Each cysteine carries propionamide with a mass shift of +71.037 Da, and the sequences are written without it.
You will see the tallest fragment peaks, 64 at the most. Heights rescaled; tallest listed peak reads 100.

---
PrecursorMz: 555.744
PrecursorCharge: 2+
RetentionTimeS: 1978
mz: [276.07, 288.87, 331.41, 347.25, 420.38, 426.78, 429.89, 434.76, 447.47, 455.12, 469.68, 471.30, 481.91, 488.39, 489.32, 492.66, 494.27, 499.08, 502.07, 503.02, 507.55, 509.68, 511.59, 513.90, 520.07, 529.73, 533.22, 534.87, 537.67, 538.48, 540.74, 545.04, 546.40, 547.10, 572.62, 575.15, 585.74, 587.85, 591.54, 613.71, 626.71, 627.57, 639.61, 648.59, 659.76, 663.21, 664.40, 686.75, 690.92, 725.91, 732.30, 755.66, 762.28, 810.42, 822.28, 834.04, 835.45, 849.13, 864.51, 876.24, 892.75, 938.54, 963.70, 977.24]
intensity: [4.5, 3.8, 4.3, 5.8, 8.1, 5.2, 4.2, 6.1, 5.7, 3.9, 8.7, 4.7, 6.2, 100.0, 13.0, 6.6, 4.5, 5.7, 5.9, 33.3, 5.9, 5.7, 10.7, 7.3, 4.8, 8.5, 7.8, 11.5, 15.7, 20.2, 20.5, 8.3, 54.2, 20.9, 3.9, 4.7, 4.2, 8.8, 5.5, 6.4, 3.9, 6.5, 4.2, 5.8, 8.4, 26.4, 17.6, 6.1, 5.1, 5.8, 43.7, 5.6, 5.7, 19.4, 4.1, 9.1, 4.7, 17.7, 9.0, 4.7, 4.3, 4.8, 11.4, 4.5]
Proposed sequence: GDQFQDMAAK (confidence 0.99)
Modifications: none
Theoretical neutral mass: 1109.4812 Da
Protein match: Elongation factor Ts (tsf, A0ABQ0EB30)
Residues: 88-97
Protein's organism: Desulfovibrio falkowii
Order not fixed by the main ion series: G1-D2, Q5-D6, A8-K10
Peak labels: [(420.38, "y4"), (469.68, "y8++"), (546.40, "precursor-H2O++"), (663.21, "y6"), (810.42, "y7"), (822.28, "b7"), (876.24, "b8-NH3"), (938.54, "y8")]

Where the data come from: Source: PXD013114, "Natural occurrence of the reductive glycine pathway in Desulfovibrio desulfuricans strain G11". Biological source: Desulfovibrio falkowii. Experimental condition: strain: G11 (DSM 7057); material: cells; medium: heterotrophic (acetate/H2/CO2/sulphate); time: late exponential phase. Proteins were cut into peptides with trypsin. These are CID spectra acquired on LTQ Orbitrap. MS2 resolution: low (0.5 m/z tolerance).